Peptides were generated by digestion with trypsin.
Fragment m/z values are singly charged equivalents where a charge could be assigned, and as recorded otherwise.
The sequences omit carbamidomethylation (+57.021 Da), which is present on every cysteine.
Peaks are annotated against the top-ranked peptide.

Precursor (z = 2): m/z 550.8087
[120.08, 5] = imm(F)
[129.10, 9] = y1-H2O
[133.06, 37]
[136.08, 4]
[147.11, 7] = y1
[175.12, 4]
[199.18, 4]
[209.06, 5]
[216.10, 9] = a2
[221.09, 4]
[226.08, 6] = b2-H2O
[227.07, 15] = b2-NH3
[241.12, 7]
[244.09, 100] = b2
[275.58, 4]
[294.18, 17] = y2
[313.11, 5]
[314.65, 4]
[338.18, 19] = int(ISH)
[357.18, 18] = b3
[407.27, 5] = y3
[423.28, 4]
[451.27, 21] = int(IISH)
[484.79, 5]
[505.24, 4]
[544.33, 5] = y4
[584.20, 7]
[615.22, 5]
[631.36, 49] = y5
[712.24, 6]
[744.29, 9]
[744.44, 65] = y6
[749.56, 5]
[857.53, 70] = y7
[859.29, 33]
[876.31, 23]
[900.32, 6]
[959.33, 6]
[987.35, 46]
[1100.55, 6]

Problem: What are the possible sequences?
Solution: DQIISHLFK
ID confidence: 99%

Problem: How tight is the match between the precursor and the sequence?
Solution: Using the theoretical m/z of 550.8086, one obtains an error of +0.2 ppm.

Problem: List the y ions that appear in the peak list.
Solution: y1, y2, y3, y4, y5, y6 and y7.